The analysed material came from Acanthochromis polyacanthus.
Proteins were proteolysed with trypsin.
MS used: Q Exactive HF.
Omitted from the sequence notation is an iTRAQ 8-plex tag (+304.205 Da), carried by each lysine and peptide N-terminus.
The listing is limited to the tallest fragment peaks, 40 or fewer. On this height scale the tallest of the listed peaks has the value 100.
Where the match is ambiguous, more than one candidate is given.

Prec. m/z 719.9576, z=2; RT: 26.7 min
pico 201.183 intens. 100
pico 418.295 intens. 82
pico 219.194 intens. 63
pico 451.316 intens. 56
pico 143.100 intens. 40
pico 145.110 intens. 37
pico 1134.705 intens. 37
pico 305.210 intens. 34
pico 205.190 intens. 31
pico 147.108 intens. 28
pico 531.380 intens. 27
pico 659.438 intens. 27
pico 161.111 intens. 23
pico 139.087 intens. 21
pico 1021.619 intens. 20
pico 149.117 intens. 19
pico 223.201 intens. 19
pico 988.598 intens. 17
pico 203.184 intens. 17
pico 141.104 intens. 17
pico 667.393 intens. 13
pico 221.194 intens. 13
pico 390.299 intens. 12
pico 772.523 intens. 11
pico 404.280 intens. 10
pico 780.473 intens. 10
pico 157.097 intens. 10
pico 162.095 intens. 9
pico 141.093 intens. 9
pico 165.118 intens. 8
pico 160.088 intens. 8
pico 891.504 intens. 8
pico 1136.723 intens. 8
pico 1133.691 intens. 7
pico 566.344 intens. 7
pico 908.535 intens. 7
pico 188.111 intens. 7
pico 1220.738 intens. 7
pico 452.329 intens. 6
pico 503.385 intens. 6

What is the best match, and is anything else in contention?
- LLQLTDK (confidence 0.99)

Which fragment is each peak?
305.21 cleaved tag
390.30 a1+
418.30 b1+
451.32 y1+
503.39 a2+
531.38 b2+
566.34 y2+
659.44 b3+
667.39 y3+
772.52 b4+
780.47 y4+
891.50 y5-NH3+
908.54 y5+
988.60 b6+
1021.62 y6+

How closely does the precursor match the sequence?
Referenced to the computed m/z of 719.9581, the error is -0.7 ppm.

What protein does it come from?
Spectrin beta chain (A0A3Q1EPW2), residues 1969 to 1975 (other genes whose proteins hold it: 3).

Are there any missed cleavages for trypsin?
No.

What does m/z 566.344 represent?
It is y2+ at m/z 566.344: the last 2 residues (DK), charge 1+.